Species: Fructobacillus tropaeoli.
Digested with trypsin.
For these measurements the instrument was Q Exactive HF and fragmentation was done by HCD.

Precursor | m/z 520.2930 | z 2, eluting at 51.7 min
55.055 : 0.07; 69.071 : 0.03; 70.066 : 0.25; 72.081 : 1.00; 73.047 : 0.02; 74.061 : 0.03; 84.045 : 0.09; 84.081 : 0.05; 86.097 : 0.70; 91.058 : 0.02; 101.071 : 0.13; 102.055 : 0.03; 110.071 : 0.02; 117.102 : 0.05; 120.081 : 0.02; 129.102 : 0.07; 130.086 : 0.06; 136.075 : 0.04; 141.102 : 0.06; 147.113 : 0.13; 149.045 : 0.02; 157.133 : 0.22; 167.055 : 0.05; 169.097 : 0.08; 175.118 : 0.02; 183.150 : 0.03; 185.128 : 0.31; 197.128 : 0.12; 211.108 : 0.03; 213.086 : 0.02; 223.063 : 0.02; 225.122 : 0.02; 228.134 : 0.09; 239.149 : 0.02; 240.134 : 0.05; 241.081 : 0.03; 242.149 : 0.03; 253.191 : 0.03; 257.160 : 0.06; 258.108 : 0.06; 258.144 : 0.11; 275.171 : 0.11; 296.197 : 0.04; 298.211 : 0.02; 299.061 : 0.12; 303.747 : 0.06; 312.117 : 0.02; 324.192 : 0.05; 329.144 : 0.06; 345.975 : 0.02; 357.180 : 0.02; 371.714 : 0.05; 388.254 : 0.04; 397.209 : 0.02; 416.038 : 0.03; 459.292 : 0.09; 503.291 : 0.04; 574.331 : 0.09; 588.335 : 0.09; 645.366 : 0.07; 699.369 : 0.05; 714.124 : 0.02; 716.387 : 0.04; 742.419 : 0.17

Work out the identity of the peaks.
- 147.113: y1
- 275.171: y2
- 388.254: y3
- 459.292: y4
- 588.335: y5
- 716.387: y6
- 225.122: b2
- 324.192: b3
- 129.102: y1-H2O
- 130.086: y1-NH3
- 257.160: y2-H2O
- 258.144: y2-NH3
- 699.369: y6-NH3
- 84.045: a1
- 197.128: a2
- 296.197: a3
- 228.134: internal VQ
- 242.149: internal IQ
- 258.108: internal QE
- 329.144: internal QEA
- 72.081: Imm-V
- 84.081: Imm-K-NH3
- 86.097: Imm-L/I
- 101.071: Imm-Q
- 102.055: Imm-E

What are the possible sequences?
[Gln->pyro-Glu]-QIVQEAIQK
Assignment confidence: 0.99
Another precursor seems to contribute: AIIPAAGLGTR (2+), giving y1 175.118, b2 185.128, b3 298.211, y5 503.291, y6 574.331, y7 645.366, y8 742.419